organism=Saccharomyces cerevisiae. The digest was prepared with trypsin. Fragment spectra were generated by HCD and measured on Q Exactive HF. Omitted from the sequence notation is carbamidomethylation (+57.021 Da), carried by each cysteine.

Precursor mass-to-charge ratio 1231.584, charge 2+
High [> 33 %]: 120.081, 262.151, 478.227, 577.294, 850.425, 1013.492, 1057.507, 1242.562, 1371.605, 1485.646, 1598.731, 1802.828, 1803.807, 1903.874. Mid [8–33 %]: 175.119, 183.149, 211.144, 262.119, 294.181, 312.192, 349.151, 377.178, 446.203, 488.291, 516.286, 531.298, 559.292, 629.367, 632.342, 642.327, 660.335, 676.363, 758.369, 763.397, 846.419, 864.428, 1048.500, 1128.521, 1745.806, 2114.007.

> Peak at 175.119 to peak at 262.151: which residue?
The match is serine (S): gap 87.032, residue mass 87.032.

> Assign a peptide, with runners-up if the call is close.
GGFSPLTGFLNENDYSSVVTDSR (90%)

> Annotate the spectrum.
120.08 = imm. F, 175.12 = y1, 183.15 = int PL-CO, 211.14 = int PL, 262.12 = b3, 262.15 = y2, 294.18 = int PLT-H2O, 312.19 = int PLT, 349.15 = b4, 377.18 = y3, 446.20 = b5, 478.23 = y4, 516.29 = int PLTGF, 559.29 = b6, 577.29 = y5, 629.37 = int PLTGFL, 632.34 = a7, 642.33 = b7-H2O, 660.34 = b7, 676.36 = y6, 763.40 = y7, 846.42 = b9-H2O, 850.43 = y8, 864.43 = b9, 1013.49 = y9, 1048.50 = y19-H2O²⁺, 1057.51 = y19²⁺, 1128.52 = y10, 1242.56 = y11, 1371.61 = y12, 1485.65 = y13, 1598.73 = y14, 1745.81 = y15, 1802.83 = y16, 1903.87 = y17, 2114.01 = y19